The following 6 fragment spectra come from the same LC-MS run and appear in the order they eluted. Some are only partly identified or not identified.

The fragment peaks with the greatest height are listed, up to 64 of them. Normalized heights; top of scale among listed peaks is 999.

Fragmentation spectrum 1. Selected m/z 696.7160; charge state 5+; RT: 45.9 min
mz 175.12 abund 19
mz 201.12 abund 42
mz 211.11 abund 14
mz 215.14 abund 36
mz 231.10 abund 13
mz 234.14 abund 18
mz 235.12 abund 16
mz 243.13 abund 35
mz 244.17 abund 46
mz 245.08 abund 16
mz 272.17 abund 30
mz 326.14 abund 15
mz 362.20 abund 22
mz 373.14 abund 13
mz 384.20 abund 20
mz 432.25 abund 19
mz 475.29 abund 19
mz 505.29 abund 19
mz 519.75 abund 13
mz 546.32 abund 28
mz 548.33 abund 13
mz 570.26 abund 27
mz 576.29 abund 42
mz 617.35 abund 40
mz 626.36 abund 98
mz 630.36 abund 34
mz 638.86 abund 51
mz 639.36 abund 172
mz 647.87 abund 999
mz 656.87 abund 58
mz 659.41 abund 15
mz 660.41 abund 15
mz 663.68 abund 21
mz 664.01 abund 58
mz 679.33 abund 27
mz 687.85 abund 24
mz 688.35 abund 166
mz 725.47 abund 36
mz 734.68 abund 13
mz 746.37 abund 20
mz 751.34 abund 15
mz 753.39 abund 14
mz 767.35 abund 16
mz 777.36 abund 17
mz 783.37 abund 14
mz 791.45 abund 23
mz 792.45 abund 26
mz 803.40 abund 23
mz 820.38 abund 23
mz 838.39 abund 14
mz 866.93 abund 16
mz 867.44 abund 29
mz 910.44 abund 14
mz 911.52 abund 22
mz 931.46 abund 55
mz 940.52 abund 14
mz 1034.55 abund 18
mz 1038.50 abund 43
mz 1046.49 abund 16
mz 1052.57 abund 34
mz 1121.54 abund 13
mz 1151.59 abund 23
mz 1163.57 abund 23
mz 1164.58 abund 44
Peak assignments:
mz,ion
175.12,y1
432.25,y4
746.37,y8
803.40,y9
931.46,y10
1046.49,y11
751.34,b7
838.39,b8
820.38,b8-18
Sequences that fit:
- APHWTSASLTEAAAHPHS[+79.9663]PEM[+15.9949]KDQGGAGEGLSR (fair)
- APHWTSASLT[+79.9663]EAAAHPHSPEM[+15.9949]KDQGGAGEGLSR (speculative)
The site of the modification is ambiguous.

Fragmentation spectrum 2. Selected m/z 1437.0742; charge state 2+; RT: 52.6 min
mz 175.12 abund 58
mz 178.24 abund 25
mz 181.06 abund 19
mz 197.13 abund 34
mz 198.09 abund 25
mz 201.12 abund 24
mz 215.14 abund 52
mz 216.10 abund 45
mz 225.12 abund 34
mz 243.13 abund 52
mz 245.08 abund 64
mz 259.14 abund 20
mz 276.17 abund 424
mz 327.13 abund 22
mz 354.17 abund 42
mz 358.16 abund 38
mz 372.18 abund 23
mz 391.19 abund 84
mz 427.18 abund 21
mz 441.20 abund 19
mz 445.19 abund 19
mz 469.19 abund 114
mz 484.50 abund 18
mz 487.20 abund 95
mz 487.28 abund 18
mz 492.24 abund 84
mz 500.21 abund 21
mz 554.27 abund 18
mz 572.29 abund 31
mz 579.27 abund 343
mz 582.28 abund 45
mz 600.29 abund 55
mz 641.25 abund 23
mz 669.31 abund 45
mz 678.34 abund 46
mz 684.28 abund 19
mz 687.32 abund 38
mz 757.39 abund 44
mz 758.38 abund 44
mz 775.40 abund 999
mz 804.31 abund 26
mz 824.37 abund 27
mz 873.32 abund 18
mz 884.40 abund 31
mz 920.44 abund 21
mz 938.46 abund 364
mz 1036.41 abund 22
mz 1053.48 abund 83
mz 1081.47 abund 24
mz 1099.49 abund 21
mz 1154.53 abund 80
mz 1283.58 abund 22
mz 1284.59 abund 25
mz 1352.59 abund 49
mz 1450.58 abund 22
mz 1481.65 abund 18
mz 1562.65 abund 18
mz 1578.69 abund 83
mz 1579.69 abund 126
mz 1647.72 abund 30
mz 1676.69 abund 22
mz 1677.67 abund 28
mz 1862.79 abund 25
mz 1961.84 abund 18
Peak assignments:
mz,ion
175.12,y1
276.17,y2
391.19,y3
492.24,y4
579.27,y5
678.34,y6
775.40,y7
938.46,y8
1053.48,y9
1154.53,y10
1283.58,y11
1450.58,y12
1676.69,y14
243.13,b2
372.18,b3
487.20,b4
600.29,b5
687.32,b6
259.14,y2-17
757.39,y7-18
758.38,y7-17
920.44,y8-18
1352.59,y12-98
1481.65,y13-98
1578.69,y14-98
225.12,b2-18
354.17,b3-18
469.19,b4-18
582.28,b5-18
669.31,b6-18
884.40,b8-18
1099.49,b10-98
215.14,a2
572.29,a5
197.13,internal PV
198.09,internal SQ-18
201.12,internal LS
216.10,internal SQ
245.08,internal ED
358.16,internal IED
445.19,internal EDLS
1284.59,y11 iso1
1579.69,y14-98 iso1
Sequences that fit:
- EIEDLSQSQS[+79.9663]PES[+79.9663]ETDYPVSTDTR (fair)
- EIEDLSQS[+79.9663]QSPES[+79.9663]ETDYPVSTDTR (speculative)
The site of the modification is ambiguous.

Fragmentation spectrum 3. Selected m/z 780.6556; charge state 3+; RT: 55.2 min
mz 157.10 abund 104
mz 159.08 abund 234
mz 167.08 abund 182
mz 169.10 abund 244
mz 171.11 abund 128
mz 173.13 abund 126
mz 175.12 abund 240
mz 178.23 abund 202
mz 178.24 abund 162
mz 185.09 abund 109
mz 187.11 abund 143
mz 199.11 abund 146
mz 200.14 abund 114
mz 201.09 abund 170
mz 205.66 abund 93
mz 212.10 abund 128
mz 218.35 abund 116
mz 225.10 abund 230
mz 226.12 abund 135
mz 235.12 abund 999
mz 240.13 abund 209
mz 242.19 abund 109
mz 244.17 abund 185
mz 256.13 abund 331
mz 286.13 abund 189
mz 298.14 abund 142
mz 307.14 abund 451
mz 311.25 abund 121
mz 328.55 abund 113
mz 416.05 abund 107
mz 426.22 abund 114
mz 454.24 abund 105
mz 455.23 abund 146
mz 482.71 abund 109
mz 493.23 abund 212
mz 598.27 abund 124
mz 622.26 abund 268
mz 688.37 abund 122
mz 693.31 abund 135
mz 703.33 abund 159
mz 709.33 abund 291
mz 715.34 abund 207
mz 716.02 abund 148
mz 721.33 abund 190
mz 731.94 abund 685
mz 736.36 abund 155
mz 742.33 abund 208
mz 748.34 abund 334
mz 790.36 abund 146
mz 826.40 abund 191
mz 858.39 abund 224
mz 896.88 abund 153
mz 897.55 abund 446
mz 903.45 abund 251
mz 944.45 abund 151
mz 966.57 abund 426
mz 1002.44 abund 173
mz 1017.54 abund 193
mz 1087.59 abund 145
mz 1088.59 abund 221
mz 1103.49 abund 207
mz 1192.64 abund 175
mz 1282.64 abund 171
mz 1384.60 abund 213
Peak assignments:
mz,ion
307.14,y2
493.23,y3
622.26,y4
721.33,y5
858.39,y6
1002.44,y8
1103.49,y9
235.12,b2
703.33,y5-18
256.13,internal PTG
Sequences that fit:
- HPS[+79.9663]IETLDS[+79.9663]PTGSHVEWC[+57.0215]K (fair)
- HPSIET[+79.9663]LDS[+79.9663]PTGSHVEWC[+57.0215]K (speculative)
The site of the modification is ambiguous.

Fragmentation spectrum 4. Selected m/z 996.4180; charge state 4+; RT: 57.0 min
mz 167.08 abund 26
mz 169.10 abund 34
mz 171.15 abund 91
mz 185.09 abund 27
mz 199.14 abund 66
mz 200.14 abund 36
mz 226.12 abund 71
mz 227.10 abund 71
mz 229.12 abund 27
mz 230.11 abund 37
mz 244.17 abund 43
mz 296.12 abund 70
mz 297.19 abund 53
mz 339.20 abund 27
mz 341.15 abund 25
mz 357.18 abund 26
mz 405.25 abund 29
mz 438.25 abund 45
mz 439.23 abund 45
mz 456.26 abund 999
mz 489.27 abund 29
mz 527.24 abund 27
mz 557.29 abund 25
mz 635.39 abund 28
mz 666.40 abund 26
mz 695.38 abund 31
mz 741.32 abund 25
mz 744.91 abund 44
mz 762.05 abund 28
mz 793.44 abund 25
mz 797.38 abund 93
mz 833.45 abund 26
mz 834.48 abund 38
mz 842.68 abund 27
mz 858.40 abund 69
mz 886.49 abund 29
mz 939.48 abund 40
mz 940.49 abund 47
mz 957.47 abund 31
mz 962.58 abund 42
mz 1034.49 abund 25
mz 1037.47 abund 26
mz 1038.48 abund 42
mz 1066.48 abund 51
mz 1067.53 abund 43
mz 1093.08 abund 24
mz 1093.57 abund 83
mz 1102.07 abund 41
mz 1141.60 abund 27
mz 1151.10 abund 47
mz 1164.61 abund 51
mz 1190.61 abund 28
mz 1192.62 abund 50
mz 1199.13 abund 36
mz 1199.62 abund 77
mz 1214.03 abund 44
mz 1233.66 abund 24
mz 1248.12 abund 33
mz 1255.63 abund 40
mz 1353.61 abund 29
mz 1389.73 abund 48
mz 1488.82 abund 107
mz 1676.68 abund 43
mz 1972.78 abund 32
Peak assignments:
mz,ion
456.26,y4
797.38,y7
199.14,b2
557.29,b5
858.40,b7
957.47,b8
438.25,y4-18
439.23,y4-17
1034.49,y10-98
1066.48,y19-98^2+
171.15,a2
167.08,internal SP-18
169.10,internal PA
185.09,internal SP
227.10,internal PE
229.12,internal VE
230.11,internal TQ
Sequences that fit:
- VVETQWDVSSAAS[+79.9663]PESPEEC[+57.0215]ARPEEPAS[+79.9663]PEDPPSR (speculative)
- VVETQWDVSSAASPES[+79.9663]PEEC[+57.0215]ARPEEPAS[+79.9663]PEDPPSR (speculative)
- VVETQWDVSS[+79.9663]AASPESPEEC[+57.0215]ARPEEPAS[+79.9663]PEDPPSR (speculative)
- VVETQWDVS[+79.9663]SAASPESPEEC[+57.0215]ARPEEPAS[+79.9663]PEDPPSR (speculative)
The site of the modification is ambiguous.

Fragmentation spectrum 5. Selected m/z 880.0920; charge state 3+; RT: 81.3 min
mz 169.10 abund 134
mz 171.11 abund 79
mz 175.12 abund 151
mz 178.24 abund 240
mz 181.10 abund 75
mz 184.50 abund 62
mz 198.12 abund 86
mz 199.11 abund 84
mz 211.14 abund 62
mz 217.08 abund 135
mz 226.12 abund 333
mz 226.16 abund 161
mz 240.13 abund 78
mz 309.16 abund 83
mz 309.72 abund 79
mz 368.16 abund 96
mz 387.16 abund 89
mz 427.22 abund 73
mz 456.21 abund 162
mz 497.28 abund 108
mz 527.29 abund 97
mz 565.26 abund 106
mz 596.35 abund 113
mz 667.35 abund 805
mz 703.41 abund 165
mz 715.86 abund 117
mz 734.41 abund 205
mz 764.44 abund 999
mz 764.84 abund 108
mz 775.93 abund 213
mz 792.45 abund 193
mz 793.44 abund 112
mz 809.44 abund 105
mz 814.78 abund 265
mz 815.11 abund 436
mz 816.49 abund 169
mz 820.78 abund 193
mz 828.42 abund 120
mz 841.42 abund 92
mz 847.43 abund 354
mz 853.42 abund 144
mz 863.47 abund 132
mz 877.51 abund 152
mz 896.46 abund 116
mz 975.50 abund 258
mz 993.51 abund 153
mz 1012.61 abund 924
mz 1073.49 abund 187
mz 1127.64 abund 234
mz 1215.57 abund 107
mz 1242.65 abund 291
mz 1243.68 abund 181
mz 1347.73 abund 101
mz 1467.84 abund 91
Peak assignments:
mz,ion
175.12,y1
703.41,y6
816.49,y7
1012.61,y9
1127.64,y10
1242.65,y11
1467.84,y13
734.41,y13^2+
169.10,b2
527.29,b5
775.93,y14-98^2+
667.35,b7-98
1073.49,b10-98
764.84,b14-98^2+
847.43,parent-98^3+
456.21,internal PKDD
Sequences that fit:
- APTTRGT[+79.9663]PQT[+79.9663]PKDDPVLTLLSNR (good)
Modifications: phosphorylation on T7 and phosphorylation on T10
Precursor mass error: -0.9 ppm
Matched intensity: 41%
Bonds covered: 9 of 22
Order taken from the database: A1-P2, T3-R5, G6-T10, P11-K12, P15-V16, T18-N22

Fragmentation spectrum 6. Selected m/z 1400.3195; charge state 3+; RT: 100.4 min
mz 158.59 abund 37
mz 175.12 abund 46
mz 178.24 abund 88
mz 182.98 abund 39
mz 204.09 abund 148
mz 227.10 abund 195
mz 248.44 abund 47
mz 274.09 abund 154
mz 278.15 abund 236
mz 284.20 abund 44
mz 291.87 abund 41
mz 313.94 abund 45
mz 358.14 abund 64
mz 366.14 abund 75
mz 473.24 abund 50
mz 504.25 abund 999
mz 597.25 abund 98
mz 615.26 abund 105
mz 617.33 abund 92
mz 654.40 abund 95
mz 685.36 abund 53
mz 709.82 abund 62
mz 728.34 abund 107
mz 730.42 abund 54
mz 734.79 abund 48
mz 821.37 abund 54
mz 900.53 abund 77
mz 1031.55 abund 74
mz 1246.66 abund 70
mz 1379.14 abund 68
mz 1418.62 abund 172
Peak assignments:
mz,ion
278.15,y2
504.25,y4
617.33,y5
730.42,y6
900.53,y8
1031.55,y9
1246.66,y11
615.26,b6
728.34,b7
597.25,b6-18
227.10,internal PE
284.20,internal VLA
358.14,internal PEM
Sequences that fit:
- DPSDTVLAS[+79.9663]PQEQGEGLSSTAGSSELSELSQMGLLIPEMK (speculative)
- DPSDTVLASPQEQGEGLSSTAGSSELS[+79.9663]ELSQMGLLIPEMK (speculative)
The site of the modification is ambiguous.

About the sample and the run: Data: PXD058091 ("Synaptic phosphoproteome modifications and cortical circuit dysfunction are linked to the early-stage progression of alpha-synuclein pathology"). The sample is from Mus musculus. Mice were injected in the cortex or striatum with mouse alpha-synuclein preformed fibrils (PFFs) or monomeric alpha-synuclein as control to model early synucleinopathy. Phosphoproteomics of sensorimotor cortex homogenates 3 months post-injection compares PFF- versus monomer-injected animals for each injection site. Conditions of this sample: strain: C57; material: sensorimotor cortex homogenate; treatment: monomeric alpha-synuclein (control); time: 3 months post-injection; extract: phosphopeptide enrichment (PolyMAC). The proteins were cleaved with trypsin. These are HCD spectra acquired on Orbitrap Fusion Lumos.